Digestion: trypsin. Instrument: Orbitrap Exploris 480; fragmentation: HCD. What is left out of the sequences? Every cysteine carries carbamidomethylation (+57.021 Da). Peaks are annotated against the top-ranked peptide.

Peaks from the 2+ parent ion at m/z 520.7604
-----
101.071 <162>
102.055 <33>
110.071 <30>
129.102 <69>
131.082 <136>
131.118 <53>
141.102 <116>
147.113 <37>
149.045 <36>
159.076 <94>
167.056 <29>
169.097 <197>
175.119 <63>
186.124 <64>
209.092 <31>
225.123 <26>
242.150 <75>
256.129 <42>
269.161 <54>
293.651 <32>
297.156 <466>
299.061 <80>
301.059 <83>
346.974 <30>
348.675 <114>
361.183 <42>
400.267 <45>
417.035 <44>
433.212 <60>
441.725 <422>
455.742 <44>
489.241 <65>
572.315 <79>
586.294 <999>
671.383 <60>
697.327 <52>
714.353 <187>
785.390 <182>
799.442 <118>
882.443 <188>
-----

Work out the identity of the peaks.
{"175.12": "y1", "361.18": "y3", "489.24": "y5", "586.29": "y6", "293.65": "y6²⁺", "714.35": "y7", "785.39": "y8", "882.44": "y9", "441.73": "y9²⁺", "159.08": "b2", "256.13": "b3", "697.33": "y7-NH3", "348.68": "y7-H2O²⁺", "433.21": "y9-NH3²⁺", "131.08": "a2", "141.10": "int(AP-CO)", "169.10": "int(AP)", "297.16": "int(PAQ)", "101.07": "Q immonium", "102.06": "E immonium"}

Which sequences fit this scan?
- SAPAQPGAGER | 99%

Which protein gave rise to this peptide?
SAF domain-containing protein (ScoT_39530, A0AA37FE25, Streptomyces albidoflavus), residues 22 to 32 (shared; other genes: 2).

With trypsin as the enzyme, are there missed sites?
None.

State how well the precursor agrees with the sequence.
The error is +1.5 ppm relative to the theoretical m/z of 520.7596.